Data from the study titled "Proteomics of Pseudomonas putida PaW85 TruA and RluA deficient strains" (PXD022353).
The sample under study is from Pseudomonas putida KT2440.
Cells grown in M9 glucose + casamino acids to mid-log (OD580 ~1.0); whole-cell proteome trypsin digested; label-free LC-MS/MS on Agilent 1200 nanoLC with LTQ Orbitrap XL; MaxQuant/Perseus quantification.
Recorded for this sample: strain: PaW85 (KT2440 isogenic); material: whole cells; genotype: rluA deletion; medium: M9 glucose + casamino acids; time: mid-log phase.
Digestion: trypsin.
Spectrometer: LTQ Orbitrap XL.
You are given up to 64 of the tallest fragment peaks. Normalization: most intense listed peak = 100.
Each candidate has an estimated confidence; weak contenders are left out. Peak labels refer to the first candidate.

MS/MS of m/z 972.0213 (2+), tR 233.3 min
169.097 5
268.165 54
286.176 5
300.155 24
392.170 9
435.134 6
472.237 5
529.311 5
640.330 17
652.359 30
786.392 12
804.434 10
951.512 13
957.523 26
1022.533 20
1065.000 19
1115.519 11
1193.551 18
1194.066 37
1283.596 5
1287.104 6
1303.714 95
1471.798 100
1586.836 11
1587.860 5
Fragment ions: 169.097 internal PA | 268.165 b3-H2O | 286.176 b3 | 300.155 internal LAD | 472.237 b5 | 529.311 y5 | 640.330 b7 | 652.359 y12^2+ | 804.434 y7 | 951.512 y8 | 1022.533 y9 | 1303.714 y12 | 1471.798 y14 | 1586.836 y15
Proposed sequence: ATLADPAPALAFFQSPLGR (high)
Modifications: none | Calculated mass: 1942.0312 Da | Explained intensity: 72% | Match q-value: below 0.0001 | Observed mass: 1942.028 Da | Stretches of unproven order: A1-L3, P6-A7, P8-L10, F13-Q14, S15-R19